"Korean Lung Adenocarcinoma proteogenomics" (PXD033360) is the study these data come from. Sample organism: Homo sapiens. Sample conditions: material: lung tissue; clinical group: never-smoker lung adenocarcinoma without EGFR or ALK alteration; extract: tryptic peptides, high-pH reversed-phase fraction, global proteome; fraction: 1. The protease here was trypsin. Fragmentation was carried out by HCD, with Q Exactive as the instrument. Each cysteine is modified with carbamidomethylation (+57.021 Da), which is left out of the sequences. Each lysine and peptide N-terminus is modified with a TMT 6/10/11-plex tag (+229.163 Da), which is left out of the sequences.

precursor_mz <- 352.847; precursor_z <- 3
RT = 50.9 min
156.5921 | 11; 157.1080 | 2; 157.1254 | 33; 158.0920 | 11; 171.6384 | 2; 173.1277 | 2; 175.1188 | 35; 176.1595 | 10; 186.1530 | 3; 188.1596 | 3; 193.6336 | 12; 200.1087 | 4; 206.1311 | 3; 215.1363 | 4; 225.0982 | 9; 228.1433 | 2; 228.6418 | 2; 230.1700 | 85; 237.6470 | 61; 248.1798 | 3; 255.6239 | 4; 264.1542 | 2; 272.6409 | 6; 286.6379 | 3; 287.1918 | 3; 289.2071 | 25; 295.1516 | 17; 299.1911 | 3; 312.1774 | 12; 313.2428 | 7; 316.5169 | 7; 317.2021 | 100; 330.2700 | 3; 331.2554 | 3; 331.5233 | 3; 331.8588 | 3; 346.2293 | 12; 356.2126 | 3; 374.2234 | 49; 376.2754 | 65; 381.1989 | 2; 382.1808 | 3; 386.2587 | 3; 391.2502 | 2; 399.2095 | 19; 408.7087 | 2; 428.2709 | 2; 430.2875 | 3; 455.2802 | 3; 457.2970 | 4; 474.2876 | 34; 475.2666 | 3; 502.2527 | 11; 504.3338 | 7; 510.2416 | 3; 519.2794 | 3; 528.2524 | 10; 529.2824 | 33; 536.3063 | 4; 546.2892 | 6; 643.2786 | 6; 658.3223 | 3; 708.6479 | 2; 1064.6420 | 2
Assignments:
156.5921 → y2^2
157.1080 → y1-H2O
158.0920 → y1-NH3
175.1188 → y1
200.1087 → y3^2
230.1700 → cleaved tag
255.6239 → y4-H2O^2
289.2071 → a1
295.1516 → y2-NH3
312.1774 → y2
317.2021 → b1
381.1989 → y3-H2O
382.1808 → y3-NH3
386.2587 → a2
399.2095 → y3
510.2416 → y4-H2O
528.2524 → y4
529.2824 → b3
643.2786 → y5
658.3223 → b4
First choice: SPDESHR, near certain, 99%
Calculated monoisotopic mass: 1055.5199 Da
Matched intensity: 49%
Bonds covered: 6 of 6
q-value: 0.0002
Protein: Periodic tryptophan protein 1 homolog (PWP1, Q13610)
Residues: 331-337